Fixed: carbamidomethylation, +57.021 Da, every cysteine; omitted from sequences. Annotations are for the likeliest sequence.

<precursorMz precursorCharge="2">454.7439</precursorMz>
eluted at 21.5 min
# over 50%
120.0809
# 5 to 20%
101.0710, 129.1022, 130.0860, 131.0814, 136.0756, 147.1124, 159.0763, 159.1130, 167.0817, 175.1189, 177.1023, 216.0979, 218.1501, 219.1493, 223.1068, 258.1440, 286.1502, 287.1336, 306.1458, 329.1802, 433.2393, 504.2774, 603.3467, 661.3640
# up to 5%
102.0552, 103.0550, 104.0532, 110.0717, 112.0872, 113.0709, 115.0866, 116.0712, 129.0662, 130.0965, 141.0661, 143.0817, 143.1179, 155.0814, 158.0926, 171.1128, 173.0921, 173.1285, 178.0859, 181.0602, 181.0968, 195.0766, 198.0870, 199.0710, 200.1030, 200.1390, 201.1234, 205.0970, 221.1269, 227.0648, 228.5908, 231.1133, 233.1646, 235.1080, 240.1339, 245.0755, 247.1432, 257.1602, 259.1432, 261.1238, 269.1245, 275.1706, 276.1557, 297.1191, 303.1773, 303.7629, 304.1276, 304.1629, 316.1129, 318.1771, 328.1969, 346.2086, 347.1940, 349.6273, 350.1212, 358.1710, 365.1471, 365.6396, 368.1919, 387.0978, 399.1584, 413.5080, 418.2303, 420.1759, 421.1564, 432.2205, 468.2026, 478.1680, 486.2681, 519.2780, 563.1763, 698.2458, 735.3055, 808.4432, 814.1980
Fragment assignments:
147.1124 → y1 +K
218.1501 → y2 +A
346.2086 → y3 +Q
433.2393 → y4 +S
504.2774 → y5 +A
603.3467 → y6 +V
159.0763 → b2 +TG
306.1458 → b3 +F
129.1022 → y1-H2O
130.0860 → y1-NH3
200.1390 → y2-H2O
201.1234 → y2-NH3
328.1969 → y3-H2O
329.1802 → y3-NH3
486.2681 → y5-H2O
141.0661 → b2-H2O
131.0814 → a2
143.1179 → internal VA-CO
171.1128 → internal VA
177.1023 → internal GF-CO
198.0870 → internal SQ-H2O
200.1030 → internal QA
205.0970 → internal GF
216.0979 → internal SQ
219.1493 → internal FV-CO
240.1339 → internal VAS-H2O
247.1432 → internal FV
258.1440 → internal VAS
269.1245 → internal ASQ-H2O
287.1336 → internal ASQ
304.1629 → internal GFV
358.1710 → internal ASQA
101.0710 → imm. Q
120.0809 → imm. F
Interpretation: TGFVASQAK 99%
Calculated mass: 907.4763 Da | Error: -3.4 ppm | Share of listed intensity explained: 62% | Protein: PDZ and LIM domain protein Zasp (Zasp52, A1ZA47) | Protein positions: 1738-1746 | Neutral mass: 907.473 Da | Order not fixed by the main ion series: T1-G2

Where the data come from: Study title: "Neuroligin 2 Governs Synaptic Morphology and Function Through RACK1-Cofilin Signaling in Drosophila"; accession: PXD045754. Sample species: Drosophila melanogaster. Sample conditions: extract: affinity pull-down. Protease for the digest: trypsin. How were the spectra acquired? On Q Exactive, using HCD.